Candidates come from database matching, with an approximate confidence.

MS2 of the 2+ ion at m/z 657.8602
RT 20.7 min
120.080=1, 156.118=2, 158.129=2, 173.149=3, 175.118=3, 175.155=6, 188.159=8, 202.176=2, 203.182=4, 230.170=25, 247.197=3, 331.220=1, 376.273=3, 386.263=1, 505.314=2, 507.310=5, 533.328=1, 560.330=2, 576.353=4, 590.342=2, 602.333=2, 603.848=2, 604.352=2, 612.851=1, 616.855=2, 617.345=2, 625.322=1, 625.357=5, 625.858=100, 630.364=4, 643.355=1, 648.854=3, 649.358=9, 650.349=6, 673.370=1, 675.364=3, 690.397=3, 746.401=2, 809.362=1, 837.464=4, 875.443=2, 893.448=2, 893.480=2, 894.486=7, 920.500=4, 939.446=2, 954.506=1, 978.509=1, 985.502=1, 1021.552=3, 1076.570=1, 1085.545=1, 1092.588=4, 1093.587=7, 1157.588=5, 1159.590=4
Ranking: {"[+229.1629]-TM[+15.9949]FNAEK[+229.1629]": 0.90}
Modifications: a TMT 6/10/11-plex tag on the N-terminus, oxidation on M2 and a TMT 6/10/11-plex tag on K7
Calculated monoisotopic mass: 1313.7055 Da
Mass error: +0.2 ppm
Share of listed intensity explained: 61%
Bond coverage: 6 of 6
Source protein: 40S ribosomal protein S15a (HaLaN_08309, A0A699Z021)
Residues whose order the peaks leave open: none
What each peak is:
* 625.86 = precursor-CH4SO++
* 230.17 = cleaved tag
* 649.36 = precursor-NH3++
* 837.46 = y5
* 576.35 = y3
* 920.50 = y6-CH4SO
* 648.85 = precursor-H2O++
* 690.40 = y4
* 376.27 = y1
* 675.36 = b4-CH4SO
* 939.45 = b6
* 746.40 = b5-CH4SO
* 875.44 = b6-CH4SO
* 505.31 = y2
* 331.22 = b1
* 120.08 = F immonium
* 673.37 = y4-NH3
* 625.32 = b3

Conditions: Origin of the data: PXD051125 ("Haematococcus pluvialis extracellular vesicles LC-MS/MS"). Sample conditions: organism: Haematococcus pluvialis; material: extracellular vesicles from culture medium; treatment: high light (350 µmol/m2/s) and sodium acetate (45 mM) stress; extract: exosome protein extraction kit, tryptic peptides; method: TMT labelling, HPLC fractionation, LC-MS/MS. Enzyme: trypsin.